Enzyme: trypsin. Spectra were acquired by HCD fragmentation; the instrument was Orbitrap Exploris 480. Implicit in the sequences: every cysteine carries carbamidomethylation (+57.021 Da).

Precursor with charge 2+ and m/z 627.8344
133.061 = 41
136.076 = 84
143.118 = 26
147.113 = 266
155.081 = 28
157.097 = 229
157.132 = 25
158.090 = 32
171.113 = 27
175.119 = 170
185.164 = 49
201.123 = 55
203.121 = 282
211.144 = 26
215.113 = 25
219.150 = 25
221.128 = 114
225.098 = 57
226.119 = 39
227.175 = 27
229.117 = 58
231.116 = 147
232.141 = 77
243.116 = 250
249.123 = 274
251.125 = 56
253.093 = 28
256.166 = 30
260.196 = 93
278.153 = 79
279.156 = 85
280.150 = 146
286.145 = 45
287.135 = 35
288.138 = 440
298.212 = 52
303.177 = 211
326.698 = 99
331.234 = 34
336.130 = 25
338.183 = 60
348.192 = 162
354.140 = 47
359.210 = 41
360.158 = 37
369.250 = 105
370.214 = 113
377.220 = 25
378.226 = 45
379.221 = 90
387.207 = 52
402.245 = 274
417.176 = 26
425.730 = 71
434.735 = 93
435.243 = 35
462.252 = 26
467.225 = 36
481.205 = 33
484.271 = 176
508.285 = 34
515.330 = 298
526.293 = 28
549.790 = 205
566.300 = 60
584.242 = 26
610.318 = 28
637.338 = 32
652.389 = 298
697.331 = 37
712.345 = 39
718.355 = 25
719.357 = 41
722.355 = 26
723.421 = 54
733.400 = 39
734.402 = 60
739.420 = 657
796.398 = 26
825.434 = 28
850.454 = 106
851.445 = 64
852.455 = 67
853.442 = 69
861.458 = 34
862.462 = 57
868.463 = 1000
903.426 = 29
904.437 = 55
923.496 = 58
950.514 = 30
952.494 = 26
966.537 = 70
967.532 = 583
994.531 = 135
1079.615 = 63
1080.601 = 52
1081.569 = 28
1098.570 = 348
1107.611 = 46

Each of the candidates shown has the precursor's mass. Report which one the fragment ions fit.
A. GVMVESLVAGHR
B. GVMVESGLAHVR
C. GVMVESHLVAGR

GVMVESHLVAGR, choice C. For the b and y ions, the match counts are 14 for A, 14 for B and 19 for C.

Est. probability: 99%
Assigned peaks: 175.119 = y1; 232.141 = y2; 303.177 = y3; 402.245 = y4; 515.330 = y5; 652.389 = y6; 326.698 = y6 2+; 739.420 = y7; 370.214 = y7 2+; 868.463 = y8; 434.735 = y8 2+; 967.532 = y9; 484.271 = y9 2+; 1098.570 = y10; 549.790 = y10 2+; 157.097 = b2; 288.138 = b3; 387.207 = b4; 952.494 = b9; 158.090 = y1-NH3; 215.113 = y2-NH3; 850.454 = y8-H2O; 425.730 = y8-H2O 2+; 950.514 = y9-NH3; 359.210 = a4; 143.118 = internal VA-CO; 171.113 = internal VA; 201.123 = internal VE-CO; 203.121 = internal VM-CO; 225.098 = internal SH; 229.117 = internal VE; 231.116 = internal VM; 336.130 = internal ESH-H2O; 338.183 = internal SHL; 354.140 = internal ESH; 360.158 = internal MVE; 467.225 = internal ESHL